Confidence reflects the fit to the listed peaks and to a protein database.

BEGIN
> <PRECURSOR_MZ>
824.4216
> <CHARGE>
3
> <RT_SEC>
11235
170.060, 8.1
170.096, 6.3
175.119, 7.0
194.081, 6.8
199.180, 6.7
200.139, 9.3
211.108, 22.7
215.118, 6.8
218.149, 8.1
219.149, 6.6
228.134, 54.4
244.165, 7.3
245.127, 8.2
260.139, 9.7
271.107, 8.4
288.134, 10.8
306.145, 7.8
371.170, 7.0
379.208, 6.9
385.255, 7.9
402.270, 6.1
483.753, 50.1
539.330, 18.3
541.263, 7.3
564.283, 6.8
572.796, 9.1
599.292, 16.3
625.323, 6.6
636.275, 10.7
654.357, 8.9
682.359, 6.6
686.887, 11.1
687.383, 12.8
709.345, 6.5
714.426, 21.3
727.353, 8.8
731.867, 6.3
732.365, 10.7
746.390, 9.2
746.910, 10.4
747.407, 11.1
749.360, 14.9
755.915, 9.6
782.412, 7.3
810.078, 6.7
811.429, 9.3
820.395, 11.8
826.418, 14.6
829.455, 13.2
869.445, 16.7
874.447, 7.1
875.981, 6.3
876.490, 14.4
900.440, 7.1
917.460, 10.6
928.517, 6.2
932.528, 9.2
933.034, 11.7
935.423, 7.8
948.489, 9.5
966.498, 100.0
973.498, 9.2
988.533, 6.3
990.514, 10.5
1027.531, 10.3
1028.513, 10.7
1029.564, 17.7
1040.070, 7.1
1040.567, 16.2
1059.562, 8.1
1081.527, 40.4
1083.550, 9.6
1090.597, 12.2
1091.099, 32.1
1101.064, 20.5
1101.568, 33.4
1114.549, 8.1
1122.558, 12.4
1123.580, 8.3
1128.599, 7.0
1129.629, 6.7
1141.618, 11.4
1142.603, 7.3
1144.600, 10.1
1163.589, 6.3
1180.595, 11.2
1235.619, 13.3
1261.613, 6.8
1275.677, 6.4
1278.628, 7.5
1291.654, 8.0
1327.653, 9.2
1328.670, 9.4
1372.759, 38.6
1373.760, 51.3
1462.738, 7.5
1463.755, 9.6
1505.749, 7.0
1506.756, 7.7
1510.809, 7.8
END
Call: VQFGASHVFK(carb)FVDPSQDHALAK
Probability: 0.99
Elemental formula: C113H167N31O32; Monoisotopic mass: 2470.2393 Da; Cleavages seen: 14 of 21; Species: Homo sapiens; Observed mass: 2470.243 Da; Order not shown by the fragments: V1-Q2, F3-H7, A19-L20, A21-K22
Fragment ions:
218.149,y2
402.270,y4
539.330,y5
654.357,y6
782.412,y7
869.445,y8
966.498,y9
483.753,y9 2+
1081.527,y10
541.263,y10 2+
1180.595,y11
1327.653,y12
1122.558,y20 2+
228.134,b2
727.353,b7
826.418,b8
973.498,b9
1144.600,b10
572.796,b10 2+
1291.654,b11
1505.749,b13
948.489,y9-H2O
211.108,b2-NH3
709.345,b7-H2O
564.283,b10-NH3 2+
900.440,b16-H2O 2+
200.139,a2
636.275,internal-PSQDHA
1506.756,b13 13C
Probably mixed in: WTTSQLLQHPFVTVDSNKPIR, charge 3, m/z 823.11; its peaks: y1 175.119, b2 288.134, y3 385.255, y6 714.426, y7 829.455, y8 928.517, y9 1029.564, y12 1372.759

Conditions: Species: Homo sapiens. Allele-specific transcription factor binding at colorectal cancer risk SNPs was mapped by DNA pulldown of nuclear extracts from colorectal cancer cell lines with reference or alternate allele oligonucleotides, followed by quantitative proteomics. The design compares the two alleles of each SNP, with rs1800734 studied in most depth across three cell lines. Recorded for this sample: strain: LoVo. The proteins underwent trypsin digestion. Ion dissociation was performed by HCD.